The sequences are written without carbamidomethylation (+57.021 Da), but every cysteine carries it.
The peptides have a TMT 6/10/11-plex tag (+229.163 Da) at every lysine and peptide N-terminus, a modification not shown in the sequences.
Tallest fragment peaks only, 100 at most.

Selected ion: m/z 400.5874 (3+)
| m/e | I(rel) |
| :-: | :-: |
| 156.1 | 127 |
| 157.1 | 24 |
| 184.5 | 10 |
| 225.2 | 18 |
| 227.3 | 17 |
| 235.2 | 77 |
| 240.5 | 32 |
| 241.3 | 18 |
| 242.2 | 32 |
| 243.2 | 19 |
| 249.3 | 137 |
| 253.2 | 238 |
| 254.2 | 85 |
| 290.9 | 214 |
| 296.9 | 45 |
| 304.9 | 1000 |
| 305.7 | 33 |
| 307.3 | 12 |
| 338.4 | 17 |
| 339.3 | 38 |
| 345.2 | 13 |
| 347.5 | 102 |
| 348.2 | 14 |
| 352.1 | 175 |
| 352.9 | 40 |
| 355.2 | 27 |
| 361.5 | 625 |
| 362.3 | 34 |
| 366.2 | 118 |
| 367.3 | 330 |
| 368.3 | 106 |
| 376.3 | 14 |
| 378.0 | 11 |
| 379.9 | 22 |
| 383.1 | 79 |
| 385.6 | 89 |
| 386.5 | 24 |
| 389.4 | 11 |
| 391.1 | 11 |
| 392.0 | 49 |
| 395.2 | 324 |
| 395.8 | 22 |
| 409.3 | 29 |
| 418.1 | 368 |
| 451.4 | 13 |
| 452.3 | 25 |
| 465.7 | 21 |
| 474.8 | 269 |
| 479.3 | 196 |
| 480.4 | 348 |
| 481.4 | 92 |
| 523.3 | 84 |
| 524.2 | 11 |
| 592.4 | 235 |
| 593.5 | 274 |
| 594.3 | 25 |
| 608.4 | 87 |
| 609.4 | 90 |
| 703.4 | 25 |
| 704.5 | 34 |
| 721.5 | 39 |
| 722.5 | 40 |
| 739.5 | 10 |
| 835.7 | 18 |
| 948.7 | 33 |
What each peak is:
156.1 y1
253.2 y2
366.2 y3
479.3 y4
592.4 y5
296.9 y5(2+)
367.3 b1
480.4 b2
608.4 b3
304.9 b3(2+)
721.5 b4
361.5 b4(2+)
418.1 b5(2+)
474.8 b6(2+)
235.2 y2-18
339.3 a1
452.3 a2
368.3 b1+i
481.4 b2+i
Best candidate: HLQLLLPH 0.99
PTMs: only the fixed ones
Calculated mass: 1198.7389 Da
Precursor error: +1.2 ppm
Matched intensity: 64%
Bond coverage: 7 of 7
Protein: Probable E3 ubiquitin-protein ligase HERC1 (HERC1, Q15751)
Position in protein: 1018-1025
Species: Homo sapiens
Observed mass: 1198.740 Da
Termini: one end was not made by the enzyme

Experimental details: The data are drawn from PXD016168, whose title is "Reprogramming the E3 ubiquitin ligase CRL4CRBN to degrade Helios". This one is from Homo sapiens. The sample: run type: fraction series; strain: Jurkat; material: cells; health: T-cell acute lymphoblastic leukemia cell line; time: 4 hours; tmt channels: vehicle (DMSO) x3, ALV1 1 µM, ALV2 1 µM; fraction: 17. Proteolysis: trypsin. MS/MS on Orbitrap Fusion Lumos, fragmentation by CID. Expect fragment mass errors of up to 0.5 m/z.